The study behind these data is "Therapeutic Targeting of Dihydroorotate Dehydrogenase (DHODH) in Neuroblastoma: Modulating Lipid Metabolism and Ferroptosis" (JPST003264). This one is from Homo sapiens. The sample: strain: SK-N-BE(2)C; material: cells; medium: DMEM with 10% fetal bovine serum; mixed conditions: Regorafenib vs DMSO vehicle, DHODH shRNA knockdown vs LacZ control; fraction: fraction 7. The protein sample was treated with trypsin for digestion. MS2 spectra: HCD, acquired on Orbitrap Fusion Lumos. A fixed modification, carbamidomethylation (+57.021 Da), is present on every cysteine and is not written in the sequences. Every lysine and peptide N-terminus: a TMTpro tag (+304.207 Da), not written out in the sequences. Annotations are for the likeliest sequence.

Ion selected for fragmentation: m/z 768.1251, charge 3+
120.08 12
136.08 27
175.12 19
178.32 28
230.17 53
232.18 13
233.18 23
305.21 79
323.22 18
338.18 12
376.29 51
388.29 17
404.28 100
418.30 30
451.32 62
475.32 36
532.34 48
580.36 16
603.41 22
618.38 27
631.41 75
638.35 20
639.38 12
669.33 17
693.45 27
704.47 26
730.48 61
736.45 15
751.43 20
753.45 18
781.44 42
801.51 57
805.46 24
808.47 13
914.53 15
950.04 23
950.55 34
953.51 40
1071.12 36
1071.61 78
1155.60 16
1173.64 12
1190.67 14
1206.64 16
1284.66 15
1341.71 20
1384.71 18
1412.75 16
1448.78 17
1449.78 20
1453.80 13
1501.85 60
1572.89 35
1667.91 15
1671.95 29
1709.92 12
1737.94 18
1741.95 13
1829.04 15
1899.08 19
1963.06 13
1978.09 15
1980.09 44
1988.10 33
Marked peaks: 305.21: whole tag; 376.29: a1; 404.28: b1; 451.32: y1; 475.32: b2; 532.34: b3; 580.36: y2; 603.41: a4; 631.41: b4; 693.45: y3; 730.48: b5; 751.43: y10(2+); 801.51: b6; 805.46: b13(2+); 808.47: y4; 914.53: y14(2+); 950.04: y15(2+); 950.55: y15(2+) 13C; 1173.64: y7-17; 1190.67: y7; 1501.85: y10; 1572.89: y11; 1671.95: y12; 1899.08: y15
Match: VAGVVAPTLPREDLEK
Chance of being right: 99%
Modifications: only the fixed ones; Matched intensity: 51%; Taxon: Homo sapiens; Precursor neutral mass: 2301.353 Da; Residues whose order the peaks leave open: P7-L9, P10-E12